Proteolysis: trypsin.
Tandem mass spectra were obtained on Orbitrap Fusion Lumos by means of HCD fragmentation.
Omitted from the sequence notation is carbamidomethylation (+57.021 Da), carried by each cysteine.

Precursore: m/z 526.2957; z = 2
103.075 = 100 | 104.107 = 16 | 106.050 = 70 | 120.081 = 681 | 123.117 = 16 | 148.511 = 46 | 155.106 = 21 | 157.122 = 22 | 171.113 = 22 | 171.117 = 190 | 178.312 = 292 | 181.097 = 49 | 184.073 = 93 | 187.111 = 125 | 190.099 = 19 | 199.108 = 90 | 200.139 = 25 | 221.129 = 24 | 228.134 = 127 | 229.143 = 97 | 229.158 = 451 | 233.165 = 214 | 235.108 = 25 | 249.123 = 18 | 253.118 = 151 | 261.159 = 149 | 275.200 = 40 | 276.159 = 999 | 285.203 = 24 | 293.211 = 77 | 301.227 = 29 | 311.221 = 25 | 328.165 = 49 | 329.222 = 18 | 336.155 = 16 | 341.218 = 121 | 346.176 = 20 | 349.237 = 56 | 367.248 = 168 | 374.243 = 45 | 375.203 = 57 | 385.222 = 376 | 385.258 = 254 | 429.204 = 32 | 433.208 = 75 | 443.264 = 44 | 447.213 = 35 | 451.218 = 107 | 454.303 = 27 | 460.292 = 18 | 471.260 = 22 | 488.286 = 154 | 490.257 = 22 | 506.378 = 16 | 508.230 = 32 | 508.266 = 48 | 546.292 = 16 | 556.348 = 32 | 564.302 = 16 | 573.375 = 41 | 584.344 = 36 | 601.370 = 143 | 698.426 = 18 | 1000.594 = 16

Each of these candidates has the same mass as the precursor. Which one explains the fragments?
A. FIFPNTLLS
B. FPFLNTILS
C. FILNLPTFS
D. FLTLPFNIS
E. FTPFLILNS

C fits best. The matched b and y ions number 2 for A, 1 for B, 9 for C, 2 for D and 3 for E.

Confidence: high
Explained peaks: 106.050 = y1, 120.081 = imm. F, 233.165 = a2, 235.108 = y2-H2O, 253.118 = y2, 261.159 = b2, 328.165 = int(PTF-H2O), 336.155 = y3-H2O, 341.218 = int(ILN), 346.176 = int(PTF), 374.243 = b3, 433.208 = y4-H2O, 451.218 = y4, 454.303 = int(ILNL), 460.292 = a4, 471.260 = b4-NH3, 488.286 = b4, 546.292 = y5-H2O, 564.302 = y5, 573.375 = a5, 584.344 = b5-NH3, 601.370 = b5, 698.426 = b6